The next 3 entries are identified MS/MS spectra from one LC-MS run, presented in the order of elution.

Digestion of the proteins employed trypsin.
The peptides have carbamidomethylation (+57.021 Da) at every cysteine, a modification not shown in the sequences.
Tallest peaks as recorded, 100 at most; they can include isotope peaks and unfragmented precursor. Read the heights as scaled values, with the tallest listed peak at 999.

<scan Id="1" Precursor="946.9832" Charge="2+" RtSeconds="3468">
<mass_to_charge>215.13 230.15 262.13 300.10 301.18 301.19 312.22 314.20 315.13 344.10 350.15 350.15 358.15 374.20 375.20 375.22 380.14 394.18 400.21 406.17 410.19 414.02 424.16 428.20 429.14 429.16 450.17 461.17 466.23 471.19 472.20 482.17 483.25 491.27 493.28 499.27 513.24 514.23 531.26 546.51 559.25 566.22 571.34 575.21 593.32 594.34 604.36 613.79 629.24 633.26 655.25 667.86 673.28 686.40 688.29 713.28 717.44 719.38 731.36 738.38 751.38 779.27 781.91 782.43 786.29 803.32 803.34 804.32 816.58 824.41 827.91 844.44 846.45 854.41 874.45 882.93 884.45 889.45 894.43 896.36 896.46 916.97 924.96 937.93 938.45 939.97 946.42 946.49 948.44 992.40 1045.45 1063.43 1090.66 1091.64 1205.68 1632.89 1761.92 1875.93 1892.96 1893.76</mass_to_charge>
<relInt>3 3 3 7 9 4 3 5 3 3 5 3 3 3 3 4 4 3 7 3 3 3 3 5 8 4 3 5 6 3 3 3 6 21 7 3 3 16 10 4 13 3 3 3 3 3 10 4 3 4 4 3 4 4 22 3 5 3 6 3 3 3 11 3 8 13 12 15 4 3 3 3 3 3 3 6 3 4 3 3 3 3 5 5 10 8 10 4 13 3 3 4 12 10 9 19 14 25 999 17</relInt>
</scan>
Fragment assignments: y4 = 491.27, y5 +I = 604.36, y6 +L = 717.44, y9 +PYI = 1090.66, y10 +D = 1205.68, y11++ +E = 667.86, y14 +ANL = 1632.89, y15 +E = 1761.92, b5 = 559.25, b6 +E = 688.29, b7 +D = 803.32, b9 +PY = 1063.43, y10-H2O++ = 594.34, b4-NH3 = 429.14, b7-NH3 = 786.29, a5 = 531.26, p-NH3++ = 938.45, p = 1892.96
Hits: {"MEANLEDPYILITDKK": "probable, 90%"}
Chemical formula: C84H137N19O28S | Monoisotopic mass: 1891.9601 Da | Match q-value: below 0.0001 | Stretches of unproven order: A3-L5, P8-Y9, T13-K16

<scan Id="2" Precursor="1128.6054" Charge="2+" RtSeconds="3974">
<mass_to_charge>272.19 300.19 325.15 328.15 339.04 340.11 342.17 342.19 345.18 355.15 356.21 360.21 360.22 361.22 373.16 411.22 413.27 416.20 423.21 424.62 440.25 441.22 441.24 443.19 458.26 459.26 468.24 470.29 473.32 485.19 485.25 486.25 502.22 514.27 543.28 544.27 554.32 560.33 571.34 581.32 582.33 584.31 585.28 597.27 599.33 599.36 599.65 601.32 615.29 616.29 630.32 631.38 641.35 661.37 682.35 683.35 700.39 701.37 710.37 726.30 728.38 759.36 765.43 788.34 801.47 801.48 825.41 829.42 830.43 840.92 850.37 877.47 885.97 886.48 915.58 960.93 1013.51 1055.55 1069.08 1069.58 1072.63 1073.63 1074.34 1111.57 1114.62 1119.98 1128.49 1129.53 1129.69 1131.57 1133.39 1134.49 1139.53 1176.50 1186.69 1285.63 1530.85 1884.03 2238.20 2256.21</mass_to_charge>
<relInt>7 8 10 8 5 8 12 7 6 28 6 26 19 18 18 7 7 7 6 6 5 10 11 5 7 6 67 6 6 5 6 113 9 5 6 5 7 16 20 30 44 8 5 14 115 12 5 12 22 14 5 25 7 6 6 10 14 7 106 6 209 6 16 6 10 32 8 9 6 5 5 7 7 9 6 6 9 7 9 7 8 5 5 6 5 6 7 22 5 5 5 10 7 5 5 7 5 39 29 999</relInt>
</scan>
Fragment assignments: y4 = 360.22, y6 +SI = 560.33, y7 +A = 631.38, y9 +GL = 801.48, y12 +TGI = 1072.63, y18++ = 829.42, y19++ +I = 885.97, y20 +I = 1884.03, b4 = 373.16, b5 +I = 486.25, b6 +I = 599.33, b7 +E = 728.38, b10 +PTS = 1013.51, b13 +GNT = 1285.63, y19-NH3++ = 877.47, y23-NH3++ = 1055.55, b4-H2O = 355.15, b5-H2O = 468.24, b6-H2O = 581.32, b7-H2O = 710.37, a4 = 345.18, a5 = 458.26, a6 = 571.34, a7 = 700.39, EPT internal = 328.15, y12 13C = 1073.63
Hits: {"EGSVIIEPTSGNTGIGLASIAAAK": "probable, 90%"}
Chemical formula: C97H166N26O35 | Monoisotopic mass: 2255.2009 Da | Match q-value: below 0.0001 | Stretches of unproven order: E1-V4, P8-S10, G11-N12, G14-I15, G16-L17, S19-I20, A21-K24

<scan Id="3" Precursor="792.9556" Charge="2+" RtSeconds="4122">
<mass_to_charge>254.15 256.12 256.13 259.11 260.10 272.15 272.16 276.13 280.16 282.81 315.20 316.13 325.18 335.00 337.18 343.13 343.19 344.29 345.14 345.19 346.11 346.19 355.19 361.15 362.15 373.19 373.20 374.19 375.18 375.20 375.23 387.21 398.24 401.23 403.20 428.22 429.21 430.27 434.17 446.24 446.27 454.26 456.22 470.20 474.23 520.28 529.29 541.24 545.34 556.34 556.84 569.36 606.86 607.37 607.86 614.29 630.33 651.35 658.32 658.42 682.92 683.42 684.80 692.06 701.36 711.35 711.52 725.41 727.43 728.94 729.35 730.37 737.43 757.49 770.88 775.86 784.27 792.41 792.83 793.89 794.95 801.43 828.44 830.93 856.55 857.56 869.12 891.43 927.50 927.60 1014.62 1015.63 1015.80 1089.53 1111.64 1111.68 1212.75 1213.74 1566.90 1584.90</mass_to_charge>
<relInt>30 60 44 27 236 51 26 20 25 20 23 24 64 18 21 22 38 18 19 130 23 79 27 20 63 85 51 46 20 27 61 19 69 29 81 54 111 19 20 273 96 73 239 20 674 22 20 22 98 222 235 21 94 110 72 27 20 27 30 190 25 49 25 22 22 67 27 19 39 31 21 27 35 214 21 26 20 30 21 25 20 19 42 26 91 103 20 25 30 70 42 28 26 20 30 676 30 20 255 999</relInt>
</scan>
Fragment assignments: y3 +TVR = 375.23, y4 +A = 446.27, y5 +V = 545.34, y6 +I = 658.42, y7 +V = 757.49, y8 +V = 856.55, y9 +A = 927.60, y10 +S = 1014.62, y11 +P = 1111.68, y11++ = 556.34, y12 +T = 1212.75, y12++ = 606.86, y15++ +AGL = 727.43, b3 +MAG = 260.10, b4 +L = 373.19, b5 +T = 474.23, b7 +PS = 658.32, b8 +A = 729.35, b10 +VV = 927.50, y14-H2O++ = 682.92, y14-NH3++ = 683.42, b5-H2O = 456.22, b8-H2O = 711.35, a5 = 446.24, a8 = 701.36, p = 1584.90, GLT-H2O internal = 254.15, PSA internal = 256.13, GLT internal = 272.16, AGLT internal = 343.19, PSAVV internal = 454.26, b4 13C = 374.19, y11++ 13C = 556.84, y12++ 13C = 607.37, y12++ 13C2 = 607.86, y10 13C = 1015.63
Hits: {"MAGLTPSAVVIVATVR": "confident, 99%"}
Chemical formula: C70H125N19O20S | Monoisotopic mass: 1583.9069 Da | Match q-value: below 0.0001 | Stretches of unproven order: A2-G3, T14-R16